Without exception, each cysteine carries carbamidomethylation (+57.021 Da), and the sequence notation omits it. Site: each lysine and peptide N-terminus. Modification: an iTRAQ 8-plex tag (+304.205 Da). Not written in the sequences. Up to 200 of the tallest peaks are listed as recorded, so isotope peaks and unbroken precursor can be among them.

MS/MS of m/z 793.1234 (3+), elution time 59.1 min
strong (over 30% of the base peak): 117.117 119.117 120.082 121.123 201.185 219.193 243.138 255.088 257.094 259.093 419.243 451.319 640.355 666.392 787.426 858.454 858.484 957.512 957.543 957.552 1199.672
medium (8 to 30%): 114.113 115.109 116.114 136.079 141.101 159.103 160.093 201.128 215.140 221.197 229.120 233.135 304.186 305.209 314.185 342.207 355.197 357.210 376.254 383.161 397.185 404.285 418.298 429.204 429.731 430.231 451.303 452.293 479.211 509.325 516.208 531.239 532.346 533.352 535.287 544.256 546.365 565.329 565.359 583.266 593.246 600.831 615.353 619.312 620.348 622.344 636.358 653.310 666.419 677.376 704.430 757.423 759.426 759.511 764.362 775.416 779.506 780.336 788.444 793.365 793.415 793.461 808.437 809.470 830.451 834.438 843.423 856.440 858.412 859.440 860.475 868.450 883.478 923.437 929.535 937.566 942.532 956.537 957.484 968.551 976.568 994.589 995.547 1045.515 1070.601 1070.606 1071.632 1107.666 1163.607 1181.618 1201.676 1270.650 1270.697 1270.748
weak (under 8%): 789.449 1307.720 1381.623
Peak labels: reporter = 114.11; reporter = 115.11; reporter = 116.11; reporter = 117.12; reporter = 119.12; reporter = 121.12; y1+ = 451.32; y2+ = 565.36; b3-H2O+ = 622.34; b3+ = 640.36; y3+ = 666.42; y4+ = 779.51; b4+ = 787.43; b5+ = 858.45; a6+ = 929.54; y6+ = 937.57; b6+ = 957.54; y7-H2O+ = 976.57; y7+ = 994.59; b7+ = 1070.61; y8+ = 1107.67; b8+ = 1199.67; b9+ = 1270.70
Peptide: FTSFAVIEALGSALTNK (99%)
Elemental formula: C95[13C]14H177N25[15N]2O31
Precursor error: -1.3 ppm
Backbone bonds with an ion: 13 of 16
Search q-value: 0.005
Termini: one end was not made by the enzyme
Order taken from the database: F1-S3, S12-A13

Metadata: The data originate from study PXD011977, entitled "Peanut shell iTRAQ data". Organism: Arachis hypogaea. Conditions of this sample: run type: fraction series; material: shell; extract: high-pH reversed-phase peptide fraction; itraq channels: mixed treatment conditions. Digestion protease: trypsin. For these measurements the instrument was TripleTOF 5600.